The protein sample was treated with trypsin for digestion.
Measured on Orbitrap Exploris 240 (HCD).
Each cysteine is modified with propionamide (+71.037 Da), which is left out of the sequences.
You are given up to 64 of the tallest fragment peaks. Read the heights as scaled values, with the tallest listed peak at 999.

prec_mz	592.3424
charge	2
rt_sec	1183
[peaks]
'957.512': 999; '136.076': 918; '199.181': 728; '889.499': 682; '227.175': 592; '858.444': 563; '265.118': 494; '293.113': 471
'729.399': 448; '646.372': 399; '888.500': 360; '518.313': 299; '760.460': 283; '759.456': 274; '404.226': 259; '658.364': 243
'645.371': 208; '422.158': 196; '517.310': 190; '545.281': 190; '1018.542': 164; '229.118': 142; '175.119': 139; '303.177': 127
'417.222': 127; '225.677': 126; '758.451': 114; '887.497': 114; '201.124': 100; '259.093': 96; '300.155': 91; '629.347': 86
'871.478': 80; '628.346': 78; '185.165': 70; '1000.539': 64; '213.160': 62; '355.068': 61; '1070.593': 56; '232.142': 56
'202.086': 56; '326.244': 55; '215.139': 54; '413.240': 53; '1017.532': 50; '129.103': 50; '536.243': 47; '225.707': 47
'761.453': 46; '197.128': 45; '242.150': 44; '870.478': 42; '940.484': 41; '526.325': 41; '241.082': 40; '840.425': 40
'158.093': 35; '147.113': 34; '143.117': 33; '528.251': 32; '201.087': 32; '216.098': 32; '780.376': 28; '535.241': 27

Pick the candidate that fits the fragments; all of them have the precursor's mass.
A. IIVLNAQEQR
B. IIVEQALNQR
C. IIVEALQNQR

Pick C, IIVEALQNQR. Matched b and y fragment ions: 7 for A, 9 for B and 12 for C.

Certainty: 0.99
Annotation:
- 158.093: y1-NH3
- 175.119: y1
- 199.181: a2
- 227.175: b2
- 300.155: internal VEA
- 303.177: y2
- 326.244: b3
- 413.240: internal IVEA
- 417.222: y3
- 526.325: b5
- 528.251: y4-NH3
- 545.281: y4
- 658.364: y5
- 729.399: y6
- 840.425: y7-H2O
- 858.444: y7
- 940.484: y8-NH3
- 957.512: y8
- 1070.593: y9